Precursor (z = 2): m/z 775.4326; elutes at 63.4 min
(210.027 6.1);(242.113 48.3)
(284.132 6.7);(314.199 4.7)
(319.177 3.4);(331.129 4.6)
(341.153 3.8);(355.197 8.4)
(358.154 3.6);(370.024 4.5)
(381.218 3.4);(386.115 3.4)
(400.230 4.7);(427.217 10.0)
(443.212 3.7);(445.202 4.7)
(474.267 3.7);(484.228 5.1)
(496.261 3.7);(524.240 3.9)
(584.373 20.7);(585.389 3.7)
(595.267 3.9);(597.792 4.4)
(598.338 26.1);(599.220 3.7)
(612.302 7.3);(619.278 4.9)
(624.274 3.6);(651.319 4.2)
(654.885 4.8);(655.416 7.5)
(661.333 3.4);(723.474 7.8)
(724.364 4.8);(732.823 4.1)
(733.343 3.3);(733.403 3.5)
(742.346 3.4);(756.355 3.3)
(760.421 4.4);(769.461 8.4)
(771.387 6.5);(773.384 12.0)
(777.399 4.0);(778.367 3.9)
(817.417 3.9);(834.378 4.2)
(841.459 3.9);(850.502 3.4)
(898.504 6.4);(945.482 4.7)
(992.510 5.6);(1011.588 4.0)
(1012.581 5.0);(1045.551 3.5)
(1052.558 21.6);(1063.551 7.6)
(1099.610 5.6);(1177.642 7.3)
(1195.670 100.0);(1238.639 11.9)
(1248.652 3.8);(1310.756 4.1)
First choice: (ac)-AQIPSLENAPLNLK
Confidence: 99%
Modified residues: acetylation on the N-terminus
Calculated monoisotopic mass: 1548.8512 Da
Error: -0.3 ppm
Cleavages seen: 8 of 13
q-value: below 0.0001
Stretches of unproven order: A1-Q2, P4-S5, L11-K14
Peak identities:
(210.027 6.1) ?;(242.113 48.3) b2
(284.132 6.7) ?;(314.199 4.7) ?
(319.177 3.4) ?;(331.129 4.6) ?
(341.153 3.8) ?;(355.197 8.4) b3
(358.154 3.6) ?;(370.024 4.5) ?
(381.218 3.4) ?;(386.115 3.4) ?
(400.230 4.7) ?;(427.217 10.0) internal PSLE
(443.212 3.7) ?;(445.202 4.7) ?
(474.267 3.7) ?;(484.228 5.1) ?
(496.261 3.7) ?;(524.240 3.9) ?
(584.373 20.7) y5;(585.389 3.7) ?
(595.267 3.9) ?;(597.792 4.4) ?
(598.338 26.1) y11++;(599.220 3.7) ?
(612.302 7.3) internal PSLENA;(619.278 4.9) ?
(624.274 3.6) ?;(651.319 4.2) ?
(654.885 4.8) y12++;(655.416 7.5) y6
(661.333 3.4) ?;(723.474 7.8) ?
(724.364 4.8) ?;(732.823 4.1) ?
(733.343 3.3) ?;(733.403 3.5) ?
(742.346 3.4) ?;(756.355 3.3) ?
(760.421 4.4) ?;(769.461 8.4) y7
(771.387 6.5) ?;(773.384 12.0) ?
(777.399 4.0) ?;(778.367 3.9) ?
(817.417 3.9) ?;(834.378 4.2) ?
(841.459 3.9) ?;(850.502 3.4) ?
(898.504 6.4) y8;(945.482 4.7) ?
(992.510 5.6) ?;(1011.588 4.0) y9
(1012.581 5.0) ?;(1045.551 3.5) b10-H2O
(1052.558 21.6) ?;(1063.551 7.6) b10
(1099.610 5.6) ?;(1177.642 7.3) y11-H2O
(1195.670 100.0) y11;(1238.639 11.9) ?
(1248.652 3.8) ?;(1310.756 4.1) ?

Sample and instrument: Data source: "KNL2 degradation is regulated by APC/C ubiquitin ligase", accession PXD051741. The sample analysed here came from Arabidopsis thaliana. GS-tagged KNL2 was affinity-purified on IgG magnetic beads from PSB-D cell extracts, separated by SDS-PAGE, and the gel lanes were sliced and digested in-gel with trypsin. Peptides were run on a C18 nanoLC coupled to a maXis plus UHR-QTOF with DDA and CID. Sample details: extract: IgG bead affinity purification, in-gel tryptic digest. Proteins were subjected to digestion with trypsin. Instrument used: maXis.